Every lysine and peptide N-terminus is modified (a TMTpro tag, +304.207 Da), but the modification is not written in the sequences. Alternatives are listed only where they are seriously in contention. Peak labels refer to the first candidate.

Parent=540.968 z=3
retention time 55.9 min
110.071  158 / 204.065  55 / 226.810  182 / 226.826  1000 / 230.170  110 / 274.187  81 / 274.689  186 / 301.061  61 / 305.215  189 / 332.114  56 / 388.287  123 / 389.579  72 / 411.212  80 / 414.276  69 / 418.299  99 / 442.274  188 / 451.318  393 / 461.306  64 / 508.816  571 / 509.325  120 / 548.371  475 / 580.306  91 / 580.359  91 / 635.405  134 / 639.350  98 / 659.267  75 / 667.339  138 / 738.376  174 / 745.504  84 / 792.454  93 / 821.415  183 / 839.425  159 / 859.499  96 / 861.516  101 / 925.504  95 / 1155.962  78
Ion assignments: 451.318 (y1 +K), 548.371 (y2 +P), 274.689 (y2²⁺), 635.405 (y3 +S), 580.306 (b3 +MSG), 667.339 (b4 +S), 738.376 (b5 +A), 839.425 (b6 +T), 821.415 (b6-H2O), 305.215 (cleaved tag)
Likeliest peptide: MSGSATFSPK
Confidence in the match: 99%
Matched intensity: 35%
Cleavages seen: 7 of 9
Organism: Bdellovibrio bacteriovorus

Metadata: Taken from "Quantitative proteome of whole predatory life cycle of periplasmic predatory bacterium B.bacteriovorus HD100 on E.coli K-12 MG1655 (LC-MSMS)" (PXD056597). Sample origin: Bdellovibrio bacteriovorus HD100. Sample conditions: strain: HD100 and K-12 MG1655; material: cell pellet; genotype: wild type; medium: Ca/HEPES buffer. The digesting enzyme was trypsin. Source instrument: Orbitrap Fusion Lumos.